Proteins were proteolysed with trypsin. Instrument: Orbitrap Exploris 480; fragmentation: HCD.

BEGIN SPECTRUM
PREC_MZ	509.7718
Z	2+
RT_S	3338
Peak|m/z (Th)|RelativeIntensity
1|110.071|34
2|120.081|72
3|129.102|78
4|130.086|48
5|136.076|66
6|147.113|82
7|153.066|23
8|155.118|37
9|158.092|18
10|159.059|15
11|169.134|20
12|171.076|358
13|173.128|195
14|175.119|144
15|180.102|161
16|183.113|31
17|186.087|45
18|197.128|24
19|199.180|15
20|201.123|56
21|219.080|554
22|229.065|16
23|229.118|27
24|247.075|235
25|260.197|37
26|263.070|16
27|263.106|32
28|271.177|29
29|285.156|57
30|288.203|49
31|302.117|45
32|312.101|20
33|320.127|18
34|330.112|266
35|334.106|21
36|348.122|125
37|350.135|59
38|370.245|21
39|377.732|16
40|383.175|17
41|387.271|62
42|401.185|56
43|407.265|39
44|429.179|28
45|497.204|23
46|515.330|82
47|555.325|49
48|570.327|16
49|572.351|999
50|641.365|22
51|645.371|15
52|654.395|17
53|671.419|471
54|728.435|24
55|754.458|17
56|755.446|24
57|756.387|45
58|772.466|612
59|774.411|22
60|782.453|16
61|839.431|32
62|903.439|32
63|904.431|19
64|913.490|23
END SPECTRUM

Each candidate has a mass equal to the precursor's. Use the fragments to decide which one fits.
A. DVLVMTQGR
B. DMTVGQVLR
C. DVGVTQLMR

It's B: DMTVGQVLR. Matched b and y ion counts: 1 for A, 9 for B and 1 for C.

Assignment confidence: 99%
Fragment matches: y1 (175.119) | y2 (288.203) | y3 (387.271) | y4 (515.330) | y5 (572.351) | y6 (671.419) | y7 (772.466) | b2 (247.075) | b3 (348.122) | y1-NH3 (158.092) | y2-NH3 (271.177) | y3-NH3 (370.245) | y5-NH3 (555.325) | y6-NH3 (654.395) | y7-H2O (754.458) | y7-NH3 (755.446) | y7-H2O^2 (377.732) | b2-H2O (229.065) | b3-H2O (330.112) | b4-H2O (429.179) | a2 (219.080) | a3 (320.127) | internal TV-CO (173.128) | internal TV-H2O (183.113) | internal GQ (186.087) | internal TV (201.123) | internal VGQ (285.156)